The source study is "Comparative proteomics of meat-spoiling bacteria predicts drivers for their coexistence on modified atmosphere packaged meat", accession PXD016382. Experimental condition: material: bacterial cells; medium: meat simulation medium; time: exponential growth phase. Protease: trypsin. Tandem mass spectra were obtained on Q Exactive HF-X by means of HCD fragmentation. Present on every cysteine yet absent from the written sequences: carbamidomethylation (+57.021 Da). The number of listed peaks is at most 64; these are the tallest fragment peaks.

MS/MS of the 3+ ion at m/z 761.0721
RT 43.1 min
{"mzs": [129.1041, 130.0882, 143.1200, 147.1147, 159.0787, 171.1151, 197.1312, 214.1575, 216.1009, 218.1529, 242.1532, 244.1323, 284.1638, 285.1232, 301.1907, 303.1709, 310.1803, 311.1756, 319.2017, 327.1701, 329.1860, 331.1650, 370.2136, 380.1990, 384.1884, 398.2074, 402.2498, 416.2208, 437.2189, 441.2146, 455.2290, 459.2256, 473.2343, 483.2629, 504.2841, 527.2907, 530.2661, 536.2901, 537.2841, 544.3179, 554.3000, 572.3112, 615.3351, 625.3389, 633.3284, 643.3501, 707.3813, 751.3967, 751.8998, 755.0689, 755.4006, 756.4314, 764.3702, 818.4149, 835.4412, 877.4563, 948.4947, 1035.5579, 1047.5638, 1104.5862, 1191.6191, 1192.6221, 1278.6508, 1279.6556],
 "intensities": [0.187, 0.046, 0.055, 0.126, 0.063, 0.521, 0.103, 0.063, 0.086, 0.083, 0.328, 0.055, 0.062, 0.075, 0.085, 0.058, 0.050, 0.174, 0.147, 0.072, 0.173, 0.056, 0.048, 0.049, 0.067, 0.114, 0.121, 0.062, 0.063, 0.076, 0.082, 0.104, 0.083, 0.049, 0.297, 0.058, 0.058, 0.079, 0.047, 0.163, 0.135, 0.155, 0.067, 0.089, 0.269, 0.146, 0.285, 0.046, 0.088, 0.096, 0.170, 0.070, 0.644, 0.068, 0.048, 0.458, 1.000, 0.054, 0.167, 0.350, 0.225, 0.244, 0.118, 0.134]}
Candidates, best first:
1. QLKEDEVKEFSIQPSGGVYK: fairly confident
Modified residues: none | Backbone bonds with an ion: 6 of 19 | Organism: Carnobacterium maltaromaticum | Order not fixed by the main ion series: Q1-L2, K3-F10, S11-I12, P14-V18
Ions assigned:
y1-H2O	129.10
y1-NH3	130.09
y1	147.11
a2	214.16
b2	242.15
y2	310.18
y7	707.38
prec-H2O(3+)	755.07
prec-NH3(3+)	755.40
y8-NH3	818.41
y8	835.44
y10	1035.56
Further peaks fit a co-eluting peptide: LGASSGVAIMEGQTAK/2 at m/z 760.40, with b2 171.12, y2 218.15, y3 319.20, b4 329.19, b5 416.22, y5 504.28, b7 572.31, y6 633.33, b8 643.35, b9 756.43, y7 764.37, y8 877.46, y9 948.49, y10 1047.56, y11 1104.59, y12 1191.62, y13 1278.65